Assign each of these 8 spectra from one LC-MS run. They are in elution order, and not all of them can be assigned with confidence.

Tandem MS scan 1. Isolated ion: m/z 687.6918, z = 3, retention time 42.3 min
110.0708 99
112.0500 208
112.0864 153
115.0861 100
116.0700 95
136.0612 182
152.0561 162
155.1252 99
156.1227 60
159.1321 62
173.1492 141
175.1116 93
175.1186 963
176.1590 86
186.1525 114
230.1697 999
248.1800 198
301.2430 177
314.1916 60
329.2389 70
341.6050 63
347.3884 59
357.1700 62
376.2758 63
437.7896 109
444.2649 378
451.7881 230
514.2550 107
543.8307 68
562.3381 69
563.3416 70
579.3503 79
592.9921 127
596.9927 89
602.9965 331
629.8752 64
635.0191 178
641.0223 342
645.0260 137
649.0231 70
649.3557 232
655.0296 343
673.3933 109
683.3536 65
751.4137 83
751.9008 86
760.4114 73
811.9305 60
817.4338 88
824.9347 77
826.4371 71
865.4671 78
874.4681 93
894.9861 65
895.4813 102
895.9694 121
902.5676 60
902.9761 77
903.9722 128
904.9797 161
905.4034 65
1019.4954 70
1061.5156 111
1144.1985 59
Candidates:
  (tmt)-VDTK(tmt)PSATSSS(ph)MRR	weak
  (tmt)-VDTK(tmt)PSATSS(ph)SMRR	very weak
  (tmt)-VDTK(tmt)PSATS(ph)SSMRR	very weak
The peaks do not settle the modification site.
From protein: Solute carrier family 45 member 4 (SLC45A4, Q5BKX6) | Protein's organism: Homo sapiens
Fragment annotation (best match): 112.0864 is imm R-NH3, 175.1186 is y(1), 230.1697 is cleaved tag, 301.2430 is a(1), 314.1916 is y(2)-NH3, 329.2389 is b(1), 444.2649 is b(2), 451.7881 is b(4)++, 543.8307 is b(6)++, 579.3503 is b(7)++, 629.8752 is b(8)++, 655.0296 is parent-H3PO4+++, 673.3933 is b(9)++, 751.4137 is b(11)-H3PO4++, 760.4114 is y(12)-H3PO4++, 894.9861 is b(13)-H3PO4++, 895.4813 is b(13)-H3PO4++ iso1, 902.5676 is b(4), 1061.5156 is y(10)-H3PO4

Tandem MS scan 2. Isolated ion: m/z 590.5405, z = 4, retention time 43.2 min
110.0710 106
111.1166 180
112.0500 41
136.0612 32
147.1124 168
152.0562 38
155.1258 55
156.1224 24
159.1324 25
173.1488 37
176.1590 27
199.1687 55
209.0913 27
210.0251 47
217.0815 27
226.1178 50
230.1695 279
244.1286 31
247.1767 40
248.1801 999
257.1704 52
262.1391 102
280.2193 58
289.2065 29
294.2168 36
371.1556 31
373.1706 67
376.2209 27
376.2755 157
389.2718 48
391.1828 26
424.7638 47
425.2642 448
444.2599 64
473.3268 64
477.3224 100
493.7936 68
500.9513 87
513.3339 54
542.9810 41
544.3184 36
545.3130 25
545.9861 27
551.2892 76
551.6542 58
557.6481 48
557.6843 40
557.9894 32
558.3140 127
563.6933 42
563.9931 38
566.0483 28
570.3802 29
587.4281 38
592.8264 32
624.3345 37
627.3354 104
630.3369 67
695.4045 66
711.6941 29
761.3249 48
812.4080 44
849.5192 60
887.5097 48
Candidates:
  (tmt)-K(tmt)FDHESS(ph)PGTDEDK(tmt)	weak
  (tmt)-K(tmt)FDHES(ph)SPGTDEDK(tmt)	very weak
  (tmt)-K(tmt)FDHESSPGT(ph)DEDK(tmt)	very weak
The peaks do not settle the modification site.
From protein: Peptidyl-prolyl cis-trans isomerase G (PPIG, Q13427) | Protein's organism: Homo sapiens
Fragment annotation (best match): 110.0710 is imm H, 230.1695 is cleaved tag, 294.2168 is b(1)++, 371.1556 is PGTD internal, 376.2755 is y(1), 425.2642 is b(3)++, 493.7936 is b(4)++, 558.3140 is b(5)++, 566.0483 is parent-H3PO4++++, 587.4281 is b(1), 592.8264 is b(6)-H2O++, 849.5192 is b(3)

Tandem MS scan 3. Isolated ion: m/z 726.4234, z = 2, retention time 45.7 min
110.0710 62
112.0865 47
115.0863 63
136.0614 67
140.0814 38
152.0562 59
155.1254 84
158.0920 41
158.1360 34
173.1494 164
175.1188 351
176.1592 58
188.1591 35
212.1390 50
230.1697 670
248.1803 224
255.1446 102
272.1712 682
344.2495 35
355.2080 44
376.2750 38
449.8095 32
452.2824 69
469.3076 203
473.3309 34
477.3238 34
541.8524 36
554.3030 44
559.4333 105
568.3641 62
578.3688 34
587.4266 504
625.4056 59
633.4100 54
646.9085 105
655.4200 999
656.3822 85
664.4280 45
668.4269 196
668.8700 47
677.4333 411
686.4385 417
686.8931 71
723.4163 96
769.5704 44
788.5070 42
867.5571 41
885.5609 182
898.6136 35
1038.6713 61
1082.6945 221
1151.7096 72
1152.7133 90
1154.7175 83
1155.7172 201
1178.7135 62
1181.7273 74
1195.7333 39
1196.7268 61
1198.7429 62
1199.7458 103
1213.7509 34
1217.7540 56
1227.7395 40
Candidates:
  (tmt)-K(tmt)PLTTT(ph)PR	strong
Modifications: a TMT 6/10/11-plex tag on the N-terminus, a TMT 6/10/11-plex tag on K1 and phosphorylation on T6 | From protein: Ribosomal RNA processing protein 1 homolog B (RRP1B, Q14684) | Protein's organism: Homo sapiens | Residues whose order the peaks leave open: P2-T4, T5-T6
Fragment annotation: 112.0865 is imm R-NH3, 158.0920 is y(1)-NH3, 175.1188 is y(1), 230.1697 is cleaved tag, 255.1446 is y(2)-NH3, 272.1712 is y(2), 355.2080 is y(3)-H3PO4, 449.8095 is b(4)++, 541.8524 is b(6)-H3PO4++, 559.4333 is a(1), 587.4266 is b(1), 677.4333 is parent-H3PO4++, 769.5704 is a(3), 898.6136 is b(4), 1082.6945 is b(6)-H3PO4

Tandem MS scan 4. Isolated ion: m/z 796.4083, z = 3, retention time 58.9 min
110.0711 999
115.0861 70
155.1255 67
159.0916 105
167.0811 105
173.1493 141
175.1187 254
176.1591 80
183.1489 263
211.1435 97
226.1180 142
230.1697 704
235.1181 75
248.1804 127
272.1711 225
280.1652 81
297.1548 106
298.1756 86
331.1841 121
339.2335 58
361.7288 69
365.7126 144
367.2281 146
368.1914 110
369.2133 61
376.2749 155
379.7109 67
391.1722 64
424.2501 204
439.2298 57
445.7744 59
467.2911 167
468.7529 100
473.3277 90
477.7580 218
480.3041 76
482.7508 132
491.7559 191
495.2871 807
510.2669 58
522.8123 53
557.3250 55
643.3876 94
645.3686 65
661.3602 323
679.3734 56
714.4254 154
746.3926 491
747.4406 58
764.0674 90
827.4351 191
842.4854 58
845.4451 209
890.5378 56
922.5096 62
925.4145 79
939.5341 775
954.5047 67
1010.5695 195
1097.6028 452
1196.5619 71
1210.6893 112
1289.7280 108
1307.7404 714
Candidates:
  (tmt)-HGAPS(ph)PSHPISAPQAAAAAALR	strong
Modifications: a TMT 6/10/11-plex tag on the N-terminus and phosphorylation on S5 | From protein: Nuclear pore complex protein Nup214 (NUP214, P35658) | Protein's organism: Homo sapiens | Residues whose order the peaks leave open: P4-H8, A16-L21
Fragment annotation: 110.0711 is imm H, 175.1187 is y(1), 183.1489 is PI-CO internal, 211.1435 is PI internal, 226.1180 is PQ internal, 230.1697 is cleaved tag, 235.1181 is HP internal, 280.1652 is PIS-H2O internal, 297.1548 is APQ internal, 298.1756 is PIS internal, 331.1841 is b(5)-H3PO4++, 339.2335 is a(1), 367.2281 is b(1), 368.1914 is APQA internal, 369.2133 is PISA internal, 379.7109 is b(6)-H3PO4++, 424.2501 is b(2), 439.2298 is PQAAA internal, 467.2911 is a(3), 491.7559 is b(8)-H3PO4++, 495.2871 is b(3), 510.2669 is PQAAAA internal, 643.3876 is y(7), 645.3686 is y(14)-H2O++, 661.3602 is b(5)-H3PO4, 714.4254 is y(8), 842.4854 is y(9), 845.4451 is b(7)-H3PO4, 922.5096 is y(10)-NH3, 925.4145 is b(7)-H2O, 939.5341 is y(10), 1010.5695 is y(11), 1097.6028 is y(12), 1210.6893 is y(13), 1289.7280 is y(14)-H2O, 1307.7404 is y(14)

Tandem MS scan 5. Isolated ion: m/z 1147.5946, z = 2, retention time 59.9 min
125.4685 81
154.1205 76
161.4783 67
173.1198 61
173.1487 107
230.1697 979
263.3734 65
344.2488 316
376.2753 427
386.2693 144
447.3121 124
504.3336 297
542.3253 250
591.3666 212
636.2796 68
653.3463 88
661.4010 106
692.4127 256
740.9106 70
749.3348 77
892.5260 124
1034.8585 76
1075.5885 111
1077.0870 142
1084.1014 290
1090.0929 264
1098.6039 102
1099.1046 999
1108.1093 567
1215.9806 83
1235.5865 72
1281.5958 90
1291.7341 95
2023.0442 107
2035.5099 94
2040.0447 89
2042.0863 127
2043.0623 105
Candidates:
  (tmt)-RSS(ph)FSEGQTLTVTSGAK(tmt)	weak
  (tmt)-RS(ph)SFSEGQTLTVTSGAK(tmt)	very weak
  (tmt)-RSSFS(ph)EGQTLTVTSGAK(tmt)	very weak
The peaks do not settle the modification site.
From protein: Run domain Beclin-1-interacting and cysteine-rich domain-containing protein (RUBCN, Q92622) | Protein's organism: Homo sapiens
Fragment annotation (best match): 230.1697 is cleaved tag, 376.2753 is y(1), 386.2693 is b(1), 447.3121 is y(2), 504.3336 is y(3), 542.3253 is b(3)-H3PO4, 591.3666 is y(4), 636.2796 is b(9)-H2O++, 692.4127 is y(5), 892.5260 is y(7), 1098.6039 is parent-H3PO4++, 1291.7341 is y(11)

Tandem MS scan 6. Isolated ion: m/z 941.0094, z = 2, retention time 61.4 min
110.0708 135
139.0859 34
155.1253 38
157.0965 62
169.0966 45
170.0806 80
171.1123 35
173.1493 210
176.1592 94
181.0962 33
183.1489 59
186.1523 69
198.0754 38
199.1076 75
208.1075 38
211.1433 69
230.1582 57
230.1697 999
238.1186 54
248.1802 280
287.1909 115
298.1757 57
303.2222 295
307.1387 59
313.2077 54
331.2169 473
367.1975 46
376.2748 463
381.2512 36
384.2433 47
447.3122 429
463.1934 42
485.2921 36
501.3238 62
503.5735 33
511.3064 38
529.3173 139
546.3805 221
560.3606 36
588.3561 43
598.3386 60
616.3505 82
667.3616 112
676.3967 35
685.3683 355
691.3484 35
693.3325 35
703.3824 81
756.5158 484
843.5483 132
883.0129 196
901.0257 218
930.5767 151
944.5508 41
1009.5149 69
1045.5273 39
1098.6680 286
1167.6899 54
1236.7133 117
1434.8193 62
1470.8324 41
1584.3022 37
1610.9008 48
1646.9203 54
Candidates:
  (tmt)-TPTSS(ph)PASSPLVAK(tmt)	very strong
Modifications: a TMT 6/10/11-plex tag on the N-terminus, phosphorylation on S5 and a TMT 6/10/11-plex tag on K14 | From protein: Ribosomal RNA processing protein 1 homolog B (RRP1B, Q14684) | Protein's organism: Homo sapiens | Residues whose order the peaks leave open: P2-T3, P6-A7, P10-L11
Fragment annotation: 169.0966 is PA internal, 171.1123 is VA internal, 181.0962 is PT-H2O internal, 183.1489 is PL-CO internal, 199.1076 is PT internal, 211.1433 is PL internal, 230.1697 is cleaved tag, 298.1757 is SPL internal, 303.2222 is a(1), 331.2169 is b(1), 376.2748 is y(1), 381.2512 is PLVA internal, 447.3122 is y(2), 501.3238 is a(3), 511.3064 is b(3)-H2O, 529.3173 is b(3), 546.3805 is y(3), 588.3561 is a(4), 598.3386 is b(4)-H2O, 616.3505 is b(4), 685.3683 is b(5)-H3PO4, 756.5158 is y(5), 843.5483 is y(6), 930.5767 is y(7), 1098.6680 is y(9), 1167.6899 is y(10)-H3PO4

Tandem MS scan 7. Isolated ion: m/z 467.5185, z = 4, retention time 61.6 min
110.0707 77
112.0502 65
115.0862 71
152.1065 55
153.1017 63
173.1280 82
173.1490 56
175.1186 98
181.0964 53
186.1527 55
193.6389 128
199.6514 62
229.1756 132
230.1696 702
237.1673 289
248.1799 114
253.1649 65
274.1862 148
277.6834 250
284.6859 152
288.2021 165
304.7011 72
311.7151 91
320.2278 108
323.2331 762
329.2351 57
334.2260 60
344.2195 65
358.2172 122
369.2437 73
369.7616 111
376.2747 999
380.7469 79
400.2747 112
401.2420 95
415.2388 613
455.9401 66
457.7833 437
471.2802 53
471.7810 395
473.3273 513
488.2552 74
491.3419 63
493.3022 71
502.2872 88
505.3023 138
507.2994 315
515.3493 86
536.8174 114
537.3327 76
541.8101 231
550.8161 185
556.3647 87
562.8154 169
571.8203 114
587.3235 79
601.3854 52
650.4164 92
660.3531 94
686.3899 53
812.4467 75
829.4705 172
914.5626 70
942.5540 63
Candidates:
  (tmt)-RVTENLASLT(ph)PK(tmt)	strong
  (tmt)-RVTENLAS(ph)LTPK(tmt)	very weak
The peaks do not settle the modification site.
Modifications: a TMT 6/10/11-plex tag on the N-terminus, phosphorylation on T10 and a TMT 6/10/11-plex tag on K12 | From protein: Splicing factor ESS-2 homolog (ESS2, Q96DF8) | Protein's organism: Homo sapiens | Residues whose order the peaks leave open: V2-E4, L9-T10
Fragment annotation (best match): 193.6389 is b(1)++, 230.1696 is cleaved tag, 237.1673 is y(2)++, 358.2172 is b(4)++, 376.2747 is y(1), 415.2388 is b(5)++, 471.7810 is b(6)++, 473.3273 is y(2), 507.2994 is b(7)++, 541.8101 is b(8)-H2O++, 550.8161 is b(8)++, 556.3647 is y(3)-H3PO4, 812.4467 is b(5)-NH3, 829.4705 is b(5), 914.5626 is a(6), 942.5540 is b(6)

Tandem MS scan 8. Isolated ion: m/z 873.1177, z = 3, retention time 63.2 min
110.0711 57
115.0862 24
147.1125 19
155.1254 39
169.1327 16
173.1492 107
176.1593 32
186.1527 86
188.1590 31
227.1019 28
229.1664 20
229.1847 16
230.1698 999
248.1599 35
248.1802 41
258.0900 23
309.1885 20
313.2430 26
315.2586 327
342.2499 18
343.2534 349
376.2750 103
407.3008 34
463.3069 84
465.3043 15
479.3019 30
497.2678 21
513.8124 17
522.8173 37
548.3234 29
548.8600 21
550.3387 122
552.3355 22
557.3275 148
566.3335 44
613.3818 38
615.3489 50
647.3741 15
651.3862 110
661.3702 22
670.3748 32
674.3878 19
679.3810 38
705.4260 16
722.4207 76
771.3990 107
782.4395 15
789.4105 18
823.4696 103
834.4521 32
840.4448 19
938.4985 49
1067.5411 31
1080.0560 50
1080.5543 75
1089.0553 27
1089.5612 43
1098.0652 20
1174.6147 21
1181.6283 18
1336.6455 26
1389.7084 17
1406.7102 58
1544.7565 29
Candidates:
  (tmt)-IPC(cam)K(tmt)SS(ph)PELEDTATSSK(tmt)	strong
  (tmt)-IPC(cam)K(tmt)S(ph)SPELEDTATSSK(tmt)	very weak
The peaks do not settle the modification site.
Modifications: a TMT 6/10/11-plex tag on the N-terminus, carbamidomethylation on C3, a TMT 6/10/11-plex tag on K4, phosphorylation on S6 and a TMT 6/10/11-plex tag on K17 | From protein: Proliferation marker protein Ki-67 (MKI67, P46013) | Protein's organism: Homo sapiens | Residues whose order the peaks leave open: P2-K4, P7-L9
Fragment annotation (best match): 227.1019 is PE internal, 230.1698 is cleaved tag, 258.0900 is PC(cam) internal, 315.2586 is a(1), 343.2534 is b(1), 376.2750 is y(1), 463.3069 is y(2), 479.3019 is b(4)++, 513.8124 is b(5)-H2O++, 522.8173 is b(5)++, 550.3387 is y(3), 557.3275 is b(6)-H3PO4++, 615.3489 is PC(cam)K(tmt) internal, 651.3862 is y(4), 670.3748 is b(8)-H3PO4++, 722.4207 is y(5), 823.4696 is y(6), 938.4985 is y(7), 1067.5411 is y(8), 1089.0553 is y(16)-H3PO4++, 1089.5612 is y(16)-H3PO4++ iso1, 1406.7102 is y(11)

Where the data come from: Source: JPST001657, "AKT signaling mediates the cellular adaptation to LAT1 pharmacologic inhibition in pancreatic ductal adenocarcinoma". The biological material was derived from Homo sapiens. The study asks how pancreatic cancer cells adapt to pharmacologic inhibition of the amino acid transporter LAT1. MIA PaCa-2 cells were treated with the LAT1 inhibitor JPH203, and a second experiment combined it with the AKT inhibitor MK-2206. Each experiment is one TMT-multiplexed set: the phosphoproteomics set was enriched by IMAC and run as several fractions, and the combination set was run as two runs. Cell lysates digested, labelled with tandem mass tags, phosphopeptides enriched by immobilized metal affinity chromatography (stepwise elution fractions); LC-MS/MS on a Q Exactive with MS2-based TMT quantitation. The proteins were cleaved with trypsin. These spectra were measured on Q Exactive.